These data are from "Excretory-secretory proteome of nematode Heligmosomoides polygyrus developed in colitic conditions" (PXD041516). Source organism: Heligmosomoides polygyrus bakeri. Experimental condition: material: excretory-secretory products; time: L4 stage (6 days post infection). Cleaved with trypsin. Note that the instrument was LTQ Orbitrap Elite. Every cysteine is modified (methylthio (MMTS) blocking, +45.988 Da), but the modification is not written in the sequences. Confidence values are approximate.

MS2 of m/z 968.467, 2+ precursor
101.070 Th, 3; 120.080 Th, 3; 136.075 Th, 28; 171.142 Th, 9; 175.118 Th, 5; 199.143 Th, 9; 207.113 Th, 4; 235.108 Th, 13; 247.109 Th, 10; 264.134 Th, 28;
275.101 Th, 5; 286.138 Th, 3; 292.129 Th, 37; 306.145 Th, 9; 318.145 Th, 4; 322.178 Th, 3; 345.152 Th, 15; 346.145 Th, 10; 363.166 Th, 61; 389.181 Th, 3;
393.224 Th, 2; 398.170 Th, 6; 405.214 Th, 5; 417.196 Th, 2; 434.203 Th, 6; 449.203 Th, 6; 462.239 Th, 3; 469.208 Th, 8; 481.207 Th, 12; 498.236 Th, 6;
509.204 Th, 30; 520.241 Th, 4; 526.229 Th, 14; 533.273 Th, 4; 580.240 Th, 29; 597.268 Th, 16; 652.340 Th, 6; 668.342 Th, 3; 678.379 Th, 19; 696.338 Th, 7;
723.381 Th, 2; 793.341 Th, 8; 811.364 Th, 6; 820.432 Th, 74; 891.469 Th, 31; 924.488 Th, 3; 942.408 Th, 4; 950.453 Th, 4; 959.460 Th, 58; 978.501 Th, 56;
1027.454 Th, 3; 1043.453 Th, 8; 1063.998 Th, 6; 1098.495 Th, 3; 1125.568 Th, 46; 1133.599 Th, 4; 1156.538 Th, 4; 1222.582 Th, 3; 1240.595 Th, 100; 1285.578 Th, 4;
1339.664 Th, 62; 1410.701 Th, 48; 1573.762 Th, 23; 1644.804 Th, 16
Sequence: QYAYAVDFSAPATASAFR, very high
Modifications: none; Explained intensity: 86%; Species: Heligmosomoides polygyrus; Neutral mass: 1934.919 Da; Stretches of unproven order: Q1-Y2, T13-S15, A16-F17
Ions assigned:
101.070 Th, 3 "a1"; 120.080 Th, 3 "imm(F)"; 136.075 Th, 28 "imm(Y)"; 171.142 Th, 9 "?"; 175.118 Th, 5 "y1"; 199.143 Th, 9 "?"; 207.113 Th, 4 "internal YA-CO"; 235.108 Th, 13 "internal YA"; 247.109 Th, 10 "?"; 264.134 Th, 28 "a2";
275.101 Th, 5 "b2-NH3"; 286.138 Th, 3 "internal AVD"; 292.129 Th, 37 "b2"; 306.145 Th, 9 "internal AYA"; 318.145 Th, 4 "?"; 322.178 Th, 3 "?"; 345.152 Th, 15 "b3-H2O"; 346.145 Th, 10 "?"; 363.166 Th, 61 "b3"; 389.181 Th, 3 "?";
393.224 Th, 2 "y3"; 398.170 Th, 6 "internal YAY"; 405.214 Th, 5 "internal AYAV"; 417.196 Th, 2 "?"; 434.203 Th, 6 "?"; 449.203 Th, 6 "internal YAVD"; 462.239 Th, 3 "?"; 469.208 Th, 8 "internal YAYA"; 481.207 Th, 12 "?"; 498.236 Th, 6 "a4";
509.204 Th, 30 "b4-NH3"; 520.241 Th, 4 "?"; 526.229 Th, 14 "b4"; 533.273 Th, 4 "?"; 580.240 Th, 29 "b5-NH3"; 597.268 Th, 16 "b5"; 652.340 Th, 6 "y6"; 668.342 Th, 3 "a6"; 678.379 Th, 19 "?"; 696.338 Th, 7 "b6";
723.381 Th, 2 "y7"; 793.341 Th, 8 "?"; 811.364 Th, 6 "b7"; 820.432 Th, 74 "y8"; 891.469 Th, 31 "y9"; 924.488 Th, 3 "?"; 942.408 Th, 4 "?"; 950.453 Th, 4 "?"; 959.460 Th, 58 "precursor-H2O 2+"; 978.501 Th, 56 "y10";
1027.454 Th, 3 "b9-H2O"; 1043.453 Th, 8 "?"; 1063.998 Th, 6 "?"; 1098.495 Th, 3 "b10-H2O"; 1125.568 Th, 46 "y11"; 1133.599 Th, 4 "?"; 1156.538 Th, 4 "?"; 1222.582 Th, 3 "y12-H2O"; 1240.595 Th, 100 "y12"; 1285.578 Th, 4 "?";
1339.664 Th, 62 "y13"; 1410.701 Th, 48 "y14"; 1573.762 Th, 23 "y15"; 1644.804 Th, 16 "y16"